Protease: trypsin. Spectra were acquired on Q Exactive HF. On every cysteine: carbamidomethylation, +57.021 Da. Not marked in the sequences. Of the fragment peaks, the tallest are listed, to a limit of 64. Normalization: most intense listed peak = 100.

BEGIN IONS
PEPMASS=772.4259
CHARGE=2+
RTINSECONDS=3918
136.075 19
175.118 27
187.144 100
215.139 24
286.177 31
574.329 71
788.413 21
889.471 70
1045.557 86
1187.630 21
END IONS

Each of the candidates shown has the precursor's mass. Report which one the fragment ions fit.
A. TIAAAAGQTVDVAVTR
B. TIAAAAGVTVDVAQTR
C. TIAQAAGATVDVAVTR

B fits best.

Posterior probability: 0.99
Fragment ions:
  187.144 a2
  1045.557 y10
  574.329 y5
  889.471 y8
  286.177 b3
  175.118 y1
  215.139 b2
  788.413 y7
  1187.630 y12